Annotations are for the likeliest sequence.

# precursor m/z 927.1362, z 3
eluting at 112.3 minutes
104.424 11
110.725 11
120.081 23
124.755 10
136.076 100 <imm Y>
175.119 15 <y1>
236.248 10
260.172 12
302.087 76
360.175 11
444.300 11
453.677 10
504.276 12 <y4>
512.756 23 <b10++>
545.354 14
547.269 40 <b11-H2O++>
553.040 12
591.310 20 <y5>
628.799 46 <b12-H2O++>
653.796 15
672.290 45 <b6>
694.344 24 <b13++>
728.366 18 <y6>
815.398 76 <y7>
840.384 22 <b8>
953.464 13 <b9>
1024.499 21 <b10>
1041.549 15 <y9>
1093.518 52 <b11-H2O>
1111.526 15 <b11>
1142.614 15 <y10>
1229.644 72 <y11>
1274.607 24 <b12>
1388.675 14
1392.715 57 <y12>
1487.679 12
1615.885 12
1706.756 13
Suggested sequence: RDAEAEPALASYLYSTILSHSSLER, 0.99
Modifications: none
Molecular formula: C121H191N33O42
Precursor error: +1.6 ppm
Share of listed intensity explained: 72%
Backbone bonds with an ion: 15 of 24
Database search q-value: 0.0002
Observed mass: 2778.387 Da
Residues whose order the peaks leave open: R1-E6, P7-A8, S22-E24

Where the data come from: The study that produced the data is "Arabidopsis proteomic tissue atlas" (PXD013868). The sample was obtained from Arabidopsis thaliana. Sample conditions: strain: Columbia-0; genotype: wild type. Proteins were cut into peptides with trypsin. The instrument in this experiment was Q Exactive HF; ions were fragmented by HCD.